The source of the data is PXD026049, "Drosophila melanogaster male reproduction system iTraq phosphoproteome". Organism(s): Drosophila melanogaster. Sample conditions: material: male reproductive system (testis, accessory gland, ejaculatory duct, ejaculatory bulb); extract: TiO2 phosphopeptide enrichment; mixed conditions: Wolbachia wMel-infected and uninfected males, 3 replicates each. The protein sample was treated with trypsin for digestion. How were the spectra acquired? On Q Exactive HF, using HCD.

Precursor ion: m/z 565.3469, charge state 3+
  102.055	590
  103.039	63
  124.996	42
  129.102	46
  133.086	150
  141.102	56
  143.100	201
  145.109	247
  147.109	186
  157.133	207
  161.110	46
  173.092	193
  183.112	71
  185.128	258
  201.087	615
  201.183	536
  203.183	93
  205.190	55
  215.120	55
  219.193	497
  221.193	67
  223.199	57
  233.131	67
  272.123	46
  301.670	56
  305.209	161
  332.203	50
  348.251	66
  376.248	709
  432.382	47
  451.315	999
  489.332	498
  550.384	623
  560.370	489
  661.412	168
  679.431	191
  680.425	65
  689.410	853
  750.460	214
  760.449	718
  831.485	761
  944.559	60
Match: [+304.2054]-AIAEAALAEVK[+304.2054] (0.99)
PTMs: an iTRAQ 8-plex tag on the N-terminus and an iTRAQ 8-plex tag on K11
Formula: C62[13C]14H132N18[15N]2O22
Theoretical neutral mass: 1693.0235 Da
Precursor error: -2.8 ppm
Protein's organism: Drosophila melanogaster
Residues whose order the peaks leave open: none
What each peak is: 451.315 [y1]; 689.410 [b4]; 831.485 [b6]; 760.449 [b5]; 376.248 [b1]; 550.384 [y2]; 201.087 [internal AE]; 102.055 [immonium E]; 489.332 [b2]; 560.370 [b3]; 185.128 [internal IA]; 750.460 [y4]; 157.133 [internal IA-CO]; 173.092 [internal AE-CO]; 679.431 [y3]; 661.412 [y3-H2O]; 305.209 [cleaved tag]; 348.251 [a1]; 944.559 [b7]; 272.123 [internal AEA]